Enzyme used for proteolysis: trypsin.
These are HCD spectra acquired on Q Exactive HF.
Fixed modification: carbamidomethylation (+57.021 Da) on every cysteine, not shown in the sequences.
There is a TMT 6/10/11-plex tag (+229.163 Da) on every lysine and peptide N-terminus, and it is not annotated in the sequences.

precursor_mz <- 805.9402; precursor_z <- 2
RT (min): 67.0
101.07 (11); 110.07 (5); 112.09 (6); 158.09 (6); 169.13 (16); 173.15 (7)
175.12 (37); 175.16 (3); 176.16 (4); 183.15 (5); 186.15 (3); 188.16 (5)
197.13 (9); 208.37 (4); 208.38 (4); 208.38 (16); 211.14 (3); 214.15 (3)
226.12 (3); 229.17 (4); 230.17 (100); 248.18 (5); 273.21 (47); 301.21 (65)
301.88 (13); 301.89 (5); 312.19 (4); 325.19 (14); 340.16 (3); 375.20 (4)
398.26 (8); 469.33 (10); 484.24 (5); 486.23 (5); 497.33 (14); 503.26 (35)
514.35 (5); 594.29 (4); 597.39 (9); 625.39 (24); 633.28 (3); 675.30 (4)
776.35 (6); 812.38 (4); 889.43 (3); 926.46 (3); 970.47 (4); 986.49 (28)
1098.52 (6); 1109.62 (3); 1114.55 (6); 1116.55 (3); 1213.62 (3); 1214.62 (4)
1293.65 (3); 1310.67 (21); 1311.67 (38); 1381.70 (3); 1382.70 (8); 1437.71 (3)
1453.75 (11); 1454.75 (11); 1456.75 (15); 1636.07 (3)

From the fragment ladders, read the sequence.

The precursor m/z of 805.9402 at charge 2+ translates to a neutral mass of 1609.866 Da.

y ions in order from the C-terminus, measured from water plus a proton (19.018):
y1 175.12: +156.10 = R
y3 375.20: +200.08 = possibly A + E (order not shown)
y4 503.26: +128.06 = Q
y6 675.30: +172.04 = possibly D + G (order not shown)
y7 776.35: +101.05 = T
y8 889.43: +113.08 = L/I
y9 986.49: +97.06 = P
y10 1114.55: +128.06 = Q
y11 1213.62: +99.07 = V
y12 1310.67: +97.05 = P
Delta (MH+ - last y): 300.20 = A with the terminal +229.16

b ions in order from the N-terminus, measured from a proton (1.007):
b1 301.21: +300.20 = A with the terminal +229.16
b2 398.26: +97.05 = P
b3 497.33: +99.07 = V
b4 625.39: +128.06 = Q

From these steps alone: APVQPLT(172.04 Da)Q(200.08 Da)R. I and L are not distinguished.

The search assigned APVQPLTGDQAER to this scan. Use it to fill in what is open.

172.04: GD, 172.048 by calculation
200.08: AE, 200.080 by calculation
Calculated mass 1609.863 Da; observed 1609.866 Da.

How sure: almost certain
Peak assignments:
y1	175.12
y3	375.20
y4	503.26
y6	675.30
y7	776.35
y8	889.43
y9	986.49
y10	1114.55
y11	1213.62
y12	1310.67
b1	301.21
b2	398.26
b3	497.33
b4	625.39
y1-NH3	158.09
y4-NH3	486.23
y12-NH3	1293.65
a1	273.21
a3	469.33
a4	597.39
internal-PV-CO	169.13
internal-PL-CO	183.15
internal-PV	197.13
internal-PL	211.14
internal-QP	226.12
internal-PLT	312.19
internal-PVQ	325.19
internal-PLTGD	484.24
imm. Q	101.07
imm. R-NH3	112.09
tag ion	230.17
y11 M+1	1214.62